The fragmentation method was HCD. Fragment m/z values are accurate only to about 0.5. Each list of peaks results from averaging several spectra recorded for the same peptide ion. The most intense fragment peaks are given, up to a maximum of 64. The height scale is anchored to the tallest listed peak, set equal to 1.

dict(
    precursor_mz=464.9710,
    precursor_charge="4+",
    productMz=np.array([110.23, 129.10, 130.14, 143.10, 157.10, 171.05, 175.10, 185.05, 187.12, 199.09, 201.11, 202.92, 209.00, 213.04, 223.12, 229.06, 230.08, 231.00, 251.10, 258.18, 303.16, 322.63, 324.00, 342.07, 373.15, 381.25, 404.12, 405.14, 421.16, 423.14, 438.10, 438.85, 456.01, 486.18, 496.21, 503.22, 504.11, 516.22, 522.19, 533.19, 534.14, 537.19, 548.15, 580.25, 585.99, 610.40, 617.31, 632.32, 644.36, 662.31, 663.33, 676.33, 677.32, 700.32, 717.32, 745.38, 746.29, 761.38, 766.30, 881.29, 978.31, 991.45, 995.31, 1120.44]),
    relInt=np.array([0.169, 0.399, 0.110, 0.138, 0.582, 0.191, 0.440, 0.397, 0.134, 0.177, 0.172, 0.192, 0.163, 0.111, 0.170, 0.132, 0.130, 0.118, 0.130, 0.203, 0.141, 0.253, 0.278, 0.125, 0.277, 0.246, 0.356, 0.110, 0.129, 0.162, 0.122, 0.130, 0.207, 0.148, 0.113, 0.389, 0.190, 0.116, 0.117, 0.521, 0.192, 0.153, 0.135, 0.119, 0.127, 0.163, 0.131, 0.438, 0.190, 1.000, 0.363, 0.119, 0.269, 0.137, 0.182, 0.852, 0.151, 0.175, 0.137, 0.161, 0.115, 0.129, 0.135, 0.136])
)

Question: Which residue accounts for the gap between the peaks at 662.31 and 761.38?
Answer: Observed difference: 99.07. Matching residue: valine (V). Residue mass: 99.07.

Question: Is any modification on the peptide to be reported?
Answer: No.

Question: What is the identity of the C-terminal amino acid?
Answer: R = arginine.

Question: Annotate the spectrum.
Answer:
* 175.10 = y1 +R
* 303.16 = y2 +K
* 404.12 = y3 +T
* 533.19 = y4 +E
* 662.31 = y5 +E
* 761.38 = y6 +V
* 381.25 = y6(2+)
* 438.85 = y7(2+) +D
* 991.45 = y8 +D
* 496.21 = y8(2+)
* 1120.44 = y9 +E
* 610.40 = y10(2+) +V
* 486.18 = y12(3+) +HV
* 157.10 = y1-18
* 516.22 = y4-17
* 644.36 = y5-18
* 199.09 = b2-17
* 522.19 = b5-17
* 405.14 = y3 13C
* 534.14 = y4 13C
* 663.33 = y5 13C

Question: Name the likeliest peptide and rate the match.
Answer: TNDAHVVEDDVEETKR - firm